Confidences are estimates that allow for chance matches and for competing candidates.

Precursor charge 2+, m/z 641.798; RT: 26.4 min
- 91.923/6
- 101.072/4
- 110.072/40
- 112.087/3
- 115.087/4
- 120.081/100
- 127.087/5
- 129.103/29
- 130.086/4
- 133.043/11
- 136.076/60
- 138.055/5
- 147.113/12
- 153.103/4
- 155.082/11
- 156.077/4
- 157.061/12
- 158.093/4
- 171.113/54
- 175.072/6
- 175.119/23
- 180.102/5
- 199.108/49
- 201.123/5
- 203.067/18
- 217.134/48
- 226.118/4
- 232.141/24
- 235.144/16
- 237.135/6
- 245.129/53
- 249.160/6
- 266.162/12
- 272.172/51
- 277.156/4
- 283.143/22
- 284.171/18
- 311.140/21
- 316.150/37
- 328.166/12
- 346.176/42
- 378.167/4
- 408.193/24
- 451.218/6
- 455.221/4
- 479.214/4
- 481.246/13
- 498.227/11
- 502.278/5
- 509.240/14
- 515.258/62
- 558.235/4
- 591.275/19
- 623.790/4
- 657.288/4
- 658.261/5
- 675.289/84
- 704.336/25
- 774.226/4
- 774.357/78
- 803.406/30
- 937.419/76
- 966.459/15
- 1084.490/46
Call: TPFYVC[Carbamidomethyl]PGEGR
Probability correct: 99%
Alternatives: none in contention
Chemical formula: C57H83N15O17S
Backbone bonds with an ion: 8 of 10
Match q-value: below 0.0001
Protein: DNA segment, Chr 17, human D6S56E 5 (D17H6S56E-5, A0ABJ3HKP8)
Location: 147-157
Protein's organism: Mus musculus
Order not fixed by the main ion series: P7-E9
Assigned peaks:
- 91.923/6 (?)
- 101.072/4 (?)
- 110.072/40 (?)
- 112.087/3 (imm R-NH3)
- 115.087/4 (?)
- 120.081/100 (imm F)
- 127.087/5 (internal-PG-CO)
- 129.103/29 (?)
- 130.086/4 (?)
- 133.043/11 (imm C(cam))
- 136.076/60 (imm Y)
- 138.055/5 (?)
- 147.113/12 (?)
- 153.103/4 (?)
- 155.082/11 (internal-PG)
- 156.077/4 (?)
- 157.061/12 (?)
- 158.093/4 (y1-NH3)
- 171.113/54 (a2)
- 175.072/6 (?)
- 175.119/23 (y1)
- 180.102/5 (?)
- 199.108/49 (b2)
- 201.123/5 (?)
- 203.067/18 (?)
- 217.134/48 (internal-PF-CO)
- 226.118/4 (?)
- 232.141/24 (y2)
- 235.144/16 (?)
- 237.135/6 (?)
- 245.129/53 (internal-PF)
- 249.160/6 (?)
- 266.162/12 (?)
- 272.172/51 (?)
- 277.156/4 (?)
- 283.143/22 (internal-FY-CO)
- 284.171/18 (?)
- 311.140/21 (internal-FY)
- 316.150/37 (?)
- 328.166/12 (b3-H2O)
- 346.176/42 (b3)
- 378.167/4 (?)
- 408.193/24 (internal-PFY)
- 451.218/6 (?)
- 455.221/4 (?)
- 479.214/4 (?)
- 481.246/13 (a4)
- 498.227/11 (y5-NH3)
- 502.278/5 (?)
- 509.240/14 (b4)
- 515.258/62 (y5)
- 558.235/4 (?)
- 591.275/19 (y10++)
- 623.790/4 (?)
- 657.288/4 (?)
- 658.261/5 (y6-NH3)
- 675.289/84 (y6)
- 704.336/25 (?)
- 774.226/4 (?)
- 774.357/78 (y7)
- 803.406/30 (?)
- 937.419/76 (y8)
- 966.459/15 (?)
- 1084.490/46 (y9)

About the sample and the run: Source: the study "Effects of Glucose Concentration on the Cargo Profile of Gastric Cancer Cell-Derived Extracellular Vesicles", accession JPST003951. Organism of origin: Mus musculus. The study asks how glucose availability shapes the cargo of extracellular vesicles released by gastric cancer cells. GAN-KP mouse gastric cancer cells were cultured in normal glucose, high glucose or long-term high glucose (a model of chronic diabetes), and EVs from the conditioned media were profiled by proteomics and transcriptomics. The sample: strain: GAN-KP gastric cancer cells; material: extracellular vesicles from conditioned medium. Peptides were generated by digestion with trypsin. The experiment used Q Exactive as its mass spectrometer.